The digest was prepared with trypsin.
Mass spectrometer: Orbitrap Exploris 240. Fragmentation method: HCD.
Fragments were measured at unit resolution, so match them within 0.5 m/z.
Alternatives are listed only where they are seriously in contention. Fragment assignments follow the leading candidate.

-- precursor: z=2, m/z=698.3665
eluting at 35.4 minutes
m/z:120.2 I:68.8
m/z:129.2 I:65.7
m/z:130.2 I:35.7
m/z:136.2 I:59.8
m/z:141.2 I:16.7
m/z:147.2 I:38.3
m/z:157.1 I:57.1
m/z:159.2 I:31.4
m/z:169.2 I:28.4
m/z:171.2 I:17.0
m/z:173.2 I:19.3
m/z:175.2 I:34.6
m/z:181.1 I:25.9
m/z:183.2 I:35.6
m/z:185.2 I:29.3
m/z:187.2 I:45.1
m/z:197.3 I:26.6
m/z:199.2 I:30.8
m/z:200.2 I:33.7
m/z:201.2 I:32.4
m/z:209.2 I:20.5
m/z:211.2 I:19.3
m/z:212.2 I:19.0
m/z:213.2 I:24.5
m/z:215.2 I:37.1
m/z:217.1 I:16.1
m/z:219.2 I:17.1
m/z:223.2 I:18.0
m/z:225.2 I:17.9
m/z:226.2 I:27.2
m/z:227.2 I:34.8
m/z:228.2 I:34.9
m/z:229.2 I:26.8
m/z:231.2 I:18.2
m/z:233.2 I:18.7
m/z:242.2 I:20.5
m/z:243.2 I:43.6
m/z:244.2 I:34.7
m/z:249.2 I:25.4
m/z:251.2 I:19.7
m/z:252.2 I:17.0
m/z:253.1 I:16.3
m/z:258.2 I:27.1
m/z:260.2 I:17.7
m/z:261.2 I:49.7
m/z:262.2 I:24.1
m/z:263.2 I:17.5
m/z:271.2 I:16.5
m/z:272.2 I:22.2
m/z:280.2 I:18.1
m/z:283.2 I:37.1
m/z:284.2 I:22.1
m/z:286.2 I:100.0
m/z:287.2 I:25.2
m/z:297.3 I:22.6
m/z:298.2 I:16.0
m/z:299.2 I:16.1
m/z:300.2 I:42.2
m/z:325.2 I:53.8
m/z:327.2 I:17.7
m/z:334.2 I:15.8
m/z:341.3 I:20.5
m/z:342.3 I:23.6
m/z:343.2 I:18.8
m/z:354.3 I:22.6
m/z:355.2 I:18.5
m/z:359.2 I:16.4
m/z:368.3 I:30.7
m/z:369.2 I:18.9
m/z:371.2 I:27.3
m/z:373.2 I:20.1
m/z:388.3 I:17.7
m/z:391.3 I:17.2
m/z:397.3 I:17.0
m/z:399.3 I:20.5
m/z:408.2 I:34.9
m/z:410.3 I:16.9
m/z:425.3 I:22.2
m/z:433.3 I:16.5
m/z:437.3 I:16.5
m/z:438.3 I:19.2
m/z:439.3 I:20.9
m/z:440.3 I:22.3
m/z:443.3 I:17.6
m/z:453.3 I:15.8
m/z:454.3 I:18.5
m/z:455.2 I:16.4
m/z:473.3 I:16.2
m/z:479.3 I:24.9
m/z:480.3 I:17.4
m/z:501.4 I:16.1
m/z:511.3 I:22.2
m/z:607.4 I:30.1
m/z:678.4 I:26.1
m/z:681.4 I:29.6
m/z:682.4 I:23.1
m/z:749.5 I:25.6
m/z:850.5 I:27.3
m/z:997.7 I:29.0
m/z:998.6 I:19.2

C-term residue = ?
K = lysine.

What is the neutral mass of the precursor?
Neutral mass: 1394.718 Da; formula: (m/z − 1.00728) × 2.

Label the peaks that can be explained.
y1 at 147.2; y2 at 261.2; y3 at 408.2; y4 at 479.3; y6 at 607.4; y7 at 678.4; y8 at 749.5; y9 at 850.5; y10 at 997.7; b2 at 157.1; b3 at 286.2; b4 at 399.3; y2-H2O at 243.2; y3-NH3 at 391.3; a3 at 258.2; a2 or y1-H2O at 129.2; immonium F at 120.2; y10 M+1 at 998.6

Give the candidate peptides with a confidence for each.
VGEIFTAAGAAFNK - very strong, 99%

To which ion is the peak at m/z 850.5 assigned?
The m/z 850.5 peak is y9, meaning the last 9 residues (TAAGAAFNK), charge 1+.